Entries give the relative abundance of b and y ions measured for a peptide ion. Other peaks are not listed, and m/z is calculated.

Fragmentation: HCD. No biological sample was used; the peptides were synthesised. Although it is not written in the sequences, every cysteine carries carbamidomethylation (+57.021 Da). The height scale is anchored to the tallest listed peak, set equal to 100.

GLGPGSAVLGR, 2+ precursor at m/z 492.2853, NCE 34
  171.113[18] b2
  175.119[10] y1
  228.134[7] b3
  232.140[13] y2
  325.187[1] b4
  345.224[22] y3
  378.722[55] y8++
  382.208[1] b5
  407.233[14] y9++
  444.293[32] y4
  469.241[1] b6
  515.330[43] y5
  540.278[1] b7
  602.362[41] y6
  639.346[1] b8
  659.383[100] y7
  756.436[32] y8
  813.458[58] y9

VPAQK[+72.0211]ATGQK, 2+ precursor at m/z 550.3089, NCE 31
  147.113[9] y1
  197.128[11] b2
  268.166[3] b3
  275.171[2] y2
  298.674[1] b5++
  332.193[6] y3
  334.192[1] b6++
  352.701[1] y6++
  396.224[3] b4
  413.227[1] b8++
  416.730[4] y7++
  433.241[6] y4
  452.248[3] y8++
  477.256[1] b9++
  500.775[100] y9++
  504.278[10] y5
  596.340[2] b5
  667.377[2] b6
  704.394[12] y6
  768.425[1] b7
  825.446[1] b8
  832.452[13] y7
  903.489[26] y8
  953.505[1] b9
  1000.542[12] y9

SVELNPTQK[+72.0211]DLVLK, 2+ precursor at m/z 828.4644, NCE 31
  147.113[21] y1
  187.108[89] b2
  260.197[21] y2
  316.150[90] b3
  359.265[8] y3
  429.234[19] b4
  472.349[14] y4
  543.277[7] b5
  557.329[35] y9++
  587.376[8] y5
  614.351[6] y10++
  640.330[2] b6
  741.378[6] b7
  787.492[14] y6
  869.436[2] b8
  915.551[11] y7
  1016.599[11] y8
  1069.552[2] b9
  1113.651[100] y9
  1227.694[26] y10
  1297.663[1] b11
  1340.778[1] y11
  1469.821[2] y12

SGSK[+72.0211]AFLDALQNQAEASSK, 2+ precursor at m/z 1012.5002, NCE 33
  145.061[7] b2
  147.113[27] y1
  232.093[5] b3
  234.145[17] y2
  321.177[41] y3
  392.214[53] y4
  432.209[23] b4
  503.246[57] b5
  521.257[48] y5
  592.294[62] y6
  650.314[17] b6
  720.352[32] y7
  763.398[14] b7
  834.395[70] y8
  878.425[11] b8
  949.463[14] b9
  962.454[59] y9
  1062.547[7] b10
  1075.538[54] y10
  1146.575[75] y11
  1261.602[100] y12
  1374.686[73] y13
  1521.754[65] y14
  1592.792[36] y15

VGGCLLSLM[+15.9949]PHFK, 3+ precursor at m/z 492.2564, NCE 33
  147.113[20] y1
  157.097[21] b2
  214.119[5] b3
  294.181[23] y2
  431.240[36] y3
  528.293[100] y4
  675.328[24] y5
  788.412[25] y6
  875.444[83] y7
  988.528[46] y8

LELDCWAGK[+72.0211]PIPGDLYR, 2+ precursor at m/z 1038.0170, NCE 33
  175.119[23] y1
  243.134[66] b2
  338.182[6] y2
  451.266[27] y3
  471.245[6] b4
  566.293[4] y4
  623.315[5] y5
  720.367[70] y6
  930.504[100] y8
  945.413[3] b8
  1130.620[7] y9
  1187.642[41] y10
  1258.679[20] y11
  1444.758[8] y12

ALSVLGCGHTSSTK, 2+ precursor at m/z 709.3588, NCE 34
  147.113[6] y1
  185.128[29] b2
  248.160[3] y2
  272.160[31] b3
  335.193[4] y3
  371.229[12] b4
  422.225[7] y4
  439.195[4] y8++
  467.706[6] y9++
  484.313[2] b5
  523.272[11] y5
  524.248[17] y10++
  573.782[6] y11++
  617.298[10] y12++
  660.331[6] y6
  673.840[2] y13++
  717.353[14] y7
  877.383[16] y8
  895.445[1] b9
  934.405[100] y9
  996.493[1] b10
  1047.489[68] y10
  1146.557[11] y11
  1233.589[25] y12